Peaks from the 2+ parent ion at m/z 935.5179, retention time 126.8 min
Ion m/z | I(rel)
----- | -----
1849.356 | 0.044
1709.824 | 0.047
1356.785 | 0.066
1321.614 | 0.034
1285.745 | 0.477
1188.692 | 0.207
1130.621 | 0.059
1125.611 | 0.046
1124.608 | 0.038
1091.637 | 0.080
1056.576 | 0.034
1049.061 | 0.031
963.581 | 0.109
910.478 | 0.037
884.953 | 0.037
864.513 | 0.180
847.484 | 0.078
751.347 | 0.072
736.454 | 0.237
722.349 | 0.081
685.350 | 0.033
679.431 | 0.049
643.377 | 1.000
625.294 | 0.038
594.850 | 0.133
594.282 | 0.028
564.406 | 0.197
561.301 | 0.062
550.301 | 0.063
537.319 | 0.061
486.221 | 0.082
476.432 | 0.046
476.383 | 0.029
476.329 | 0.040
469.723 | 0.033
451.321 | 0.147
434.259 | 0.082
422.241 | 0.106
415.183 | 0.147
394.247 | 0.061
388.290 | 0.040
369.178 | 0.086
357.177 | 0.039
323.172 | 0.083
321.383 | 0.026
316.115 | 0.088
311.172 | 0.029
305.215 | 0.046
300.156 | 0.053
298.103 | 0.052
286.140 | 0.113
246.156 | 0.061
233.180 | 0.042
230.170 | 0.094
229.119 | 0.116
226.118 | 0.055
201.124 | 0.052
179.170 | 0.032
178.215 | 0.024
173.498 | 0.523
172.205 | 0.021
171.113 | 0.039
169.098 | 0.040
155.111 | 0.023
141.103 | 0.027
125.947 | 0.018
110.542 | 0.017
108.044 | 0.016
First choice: VEADVAPPQVQGDLK[TMTpro] (confident)
Chemical formula: C76[13C]7H137N19[15N]2O27
Calculated mass: 1869.0168 Da
Share of listed intensity explained: 66%
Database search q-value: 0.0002
Protein: AHNAK nucleoprotein 2 (Ahnak2, A0A7N9VR94)
Neutral mass: 1869.021 Da
Residues whose order the peaks leave open: V1-E2
Assigned peaks: 141.10 = int AP-CO; 169.10 = int AP; 171.11 = int VA; 201.12 = a2+; 226.12 = int PQ; 229.12 = b2+; 286.14 = int ADV; 298.10 = int EAD-H2O; 300.16 = b3+; 305.22 = whole tag; 316.12 = int EAD; 323.17 = int PPQ; 357.18 = int ADVA; 415.18 = b4+; 422.24 = int PPQV; 451.32 = y1+; 537.32 = y7-H2O++; 550.30 = int PPQVQ; 564.41 = y2+; 594.85 = y8++; 625.29 = int PQVQGD; 643.38 = y9++; 679.43 = y3+; 736.45 = y4+; 847.48 = y5-NH3+; 864.51 = y5+; 963.58 = y6+; 1091.64 = y7+; 1188.69 = y8+; 1285.75 = y9+; 1356.79 = y10+

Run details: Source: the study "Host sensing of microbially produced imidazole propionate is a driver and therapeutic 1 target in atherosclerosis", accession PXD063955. Species sampled: Mus musculus. The digestion used trypsin. Setup: Orbitrap Fusion, HCD.